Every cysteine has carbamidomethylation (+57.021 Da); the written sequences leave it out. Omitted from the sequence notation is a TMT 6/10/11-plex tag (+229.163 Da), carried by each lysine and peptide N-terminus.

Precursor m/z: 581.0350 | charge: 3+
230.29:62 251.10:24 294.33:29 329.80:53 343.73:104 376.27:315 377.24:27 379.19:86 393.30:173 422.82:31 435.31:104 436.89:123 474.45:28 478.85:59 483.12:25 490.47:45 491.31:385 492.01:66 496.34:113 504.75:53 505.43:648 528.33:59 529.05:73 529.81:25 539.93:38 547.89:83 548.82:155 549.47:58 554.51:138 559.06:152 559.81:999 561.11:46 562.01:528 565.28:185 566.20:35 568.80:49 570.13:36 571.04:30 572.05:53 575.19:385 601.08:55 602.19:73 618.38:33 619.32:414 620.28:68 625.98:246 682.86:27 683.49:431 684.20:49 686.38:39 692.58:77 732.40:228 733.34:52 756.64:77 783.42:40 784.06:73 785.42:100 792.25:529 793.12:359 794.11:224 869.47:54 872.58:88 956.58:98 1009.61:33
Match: KVVSHLQDK - near certain, 99%
PTMs: only the fixed ones | Chemical formula: C70[13C]12H140N17[15N]3O20 | Calculated monoisotopic mass: 1740.0866 Da | Error: -2.0 ppm | Explained intensity: 53% | Backbone bonds with an ion: 7 of 8 | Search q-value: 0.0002 | Residues the ladder does not order: K1-V2
Annotation: 343.73 = b2++ | 376.27 = y1 | 377.24 = y1 isotope | 393.30 = b3++ | 435.31 = y5++ | 436.89 = b4++ | 478.85 = y6++ | 491.31 = y2 | 496.34 = b5-H2O++ | 505.43 = b5++ | 528.33 = y7++ | 562.01 = b6++ | 575.19 = parent-H2O+++ | 619.32 = y3 | 620.28 = y3 isotope | 625.98 = b7++ | 683.49 = b8++ | 686.38 = b2 | 732.40 = y4 | 733.34 = y4 isotope | 785.42 = b3 | 869.47 = y5 | 872.58 = b4 | 956.58 = y6 | 1009.61 = b5

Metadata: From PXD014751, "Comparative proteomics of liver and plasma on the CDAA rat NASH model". Species: Rattus norvegicus. Conditions of this sample: strain: Han Wistar (RjHan:WI); time: 12 weeks on diet; diet: CDAA and CSAA animals mixed in one TMT plex. Peptides were generated by digestion with trypsin. How were the spectra acquired? On Orbitrap Fusion Lumos, using CID. Fragment tolerance: 0.5 m/z.